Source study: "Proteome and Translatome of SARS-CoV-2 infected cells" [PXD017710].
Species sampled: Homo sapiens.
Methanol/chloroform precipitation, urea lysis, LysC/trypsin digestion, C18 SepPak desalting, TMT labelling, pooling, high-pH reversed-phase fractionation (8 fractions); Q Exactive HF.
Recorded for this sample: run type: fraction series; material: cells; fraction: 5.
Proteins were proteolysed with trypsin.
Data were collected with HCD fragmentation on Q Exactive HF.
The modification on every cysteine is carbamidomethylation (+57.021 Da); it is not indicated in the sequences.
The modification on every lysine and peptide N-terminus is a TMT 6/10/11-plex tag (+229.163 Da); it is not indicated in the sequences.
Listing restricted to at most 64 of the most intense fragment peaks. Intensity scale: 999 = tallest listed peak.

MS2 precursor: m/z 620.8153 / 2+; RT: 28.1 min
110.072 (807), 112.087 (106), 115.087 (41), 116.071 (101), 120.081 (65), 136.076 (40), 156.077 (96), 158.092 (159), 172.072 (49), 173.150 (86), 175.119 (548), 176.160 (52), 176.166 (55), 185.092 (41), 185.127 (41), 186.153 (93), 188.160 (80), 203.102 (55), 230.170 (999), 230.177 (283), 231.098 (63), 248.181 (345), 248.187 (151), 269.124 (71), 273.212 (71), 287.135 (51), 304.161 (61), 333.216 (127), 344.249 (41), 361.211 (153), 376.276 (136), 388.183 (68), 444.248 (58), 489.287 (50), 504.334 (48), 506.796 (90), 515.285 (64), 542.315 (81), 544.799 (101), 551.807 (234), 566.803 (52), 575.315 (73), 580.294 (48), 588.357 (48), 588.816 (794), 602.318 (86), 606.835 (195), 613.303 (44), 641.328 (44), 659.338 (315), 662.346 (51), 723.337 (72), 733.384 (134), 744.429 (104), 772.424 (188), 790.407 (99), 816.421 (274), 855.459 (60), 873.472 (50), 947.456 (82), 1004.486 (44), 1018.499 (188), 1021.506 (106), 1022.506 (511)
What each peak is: 175.119 [y1 +R], 304.161 [y2 +E], 575.315 [y5 +GLT], 662.346 [y6 +S], 733.384 [y7 +A], 361.211 [b1 +M], 723.337 [b5], 158.092 [y1-NH3], 287.135 [y2-NH3], 388.183 [y3-NH3], 816.421 [y8-CH4SO], 444.248 [b2-CH4SO], 515.285 [b3-CH4SO], 602.318 [b4-CH4SO], 659.338 [b5-CH4SO], 772.424 [b6-CH4SO], 873.472 [b7-CH4SO], 333.216 [a1], 588.816 [parent-CH4SO^2+], 112.087 [immonium R-NH3], 230.170 [intact tag]
Best candidate: MM(+15.99)ASGLTER
Assignment confidence: 98%
Modifications: oxidation on M2 | Chemical formula: C47[13C]4H90N13[15N]O17S2 | Calculated monoisotopic mass: 1239.6154 Da | Precursor mass error: +0.5 ppm | Bonds covered: 7 of 8 | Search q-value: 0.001 | Protein match: ATP-binding cassette sub-family F member 2 (ABCF2, Q9UG63) | Protein positions: 366-374 | Taxon: Homo sapiens | Precursor neutral mass: 1239.616 Da | Residues whose order the peaks leave open: L6-T7